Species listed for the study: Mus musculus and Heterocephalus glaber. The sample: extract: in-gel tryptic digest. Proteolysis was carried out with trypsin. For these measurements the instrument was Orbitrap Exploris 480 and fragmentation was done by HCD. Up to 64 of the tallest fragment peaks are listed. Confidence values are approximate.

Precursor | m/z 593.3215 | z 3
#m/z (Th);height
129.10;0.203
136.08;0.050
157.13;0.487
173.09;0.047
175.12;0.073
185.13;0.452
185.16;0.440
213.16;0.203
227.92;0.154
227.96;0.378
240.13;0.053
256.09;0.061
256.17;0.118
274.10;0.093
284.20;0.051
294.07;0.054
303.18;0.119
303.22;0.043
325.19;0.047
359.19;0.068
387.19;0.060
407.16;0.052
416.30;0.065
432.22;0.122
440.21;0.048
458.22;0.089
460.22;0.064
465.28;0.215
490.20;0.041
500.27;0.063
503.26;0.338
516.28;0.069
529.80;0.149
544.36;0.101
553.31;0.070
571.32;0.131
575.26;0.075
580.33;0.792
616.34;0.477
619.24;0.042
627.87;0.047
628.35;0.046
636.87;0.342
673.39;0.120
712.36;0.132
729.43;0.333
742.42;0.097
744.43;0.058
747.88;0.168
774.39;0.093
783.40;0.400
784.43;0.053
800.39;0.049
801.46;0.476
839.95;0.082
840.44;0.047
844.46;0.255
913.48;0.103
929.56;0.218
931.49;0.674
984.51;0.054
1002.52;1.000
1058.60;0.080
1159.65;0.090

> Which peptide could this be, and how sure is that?
VLAAC[Trioxidation]LTEKGAEQLRK
Probability: 0.90

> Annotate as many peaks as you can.
y1-H2O: 129.10
LA-CO internal: 157.13
LA internal: 185.13
a2: 185.16
b2: 213.16
LAA internal: 256.17
b3: 284.20
AAC[Trioxidation] internal: 294.07
y2: 303.22
TEK internal: 359.19
LAAC[Trioxidation] internal: 407.16
y3: 416.30
y8²⁺: 465.28
y9²⁺: 529.80
y4: 544.36
y10-H2O²⁺: 571.32
y10²⁺: 580.33
y11-H2O²⁺: 627.87
y11-NH3²⁺: 628.35
y11²⁺: 636.87
y5: 673.39
y12²⁺: 712.36
y6: 744.43
y13²⁺: 747.88
y14-H2O²⁺: 774.39
y14²⁺: 783.40
y7-NH3: 784.43
y7: 801.46
y15²⁺: 839.95
y8: 929.56
y9: 1058.60
y10: 1159.65

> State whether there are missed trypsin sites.
Yes; the enzyme missed 2, after K9 and R15.

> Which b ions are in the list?
b2 and b3.

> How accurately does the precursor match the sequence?
We calculate m/z 593.3207, so the error is +1.3 ppm.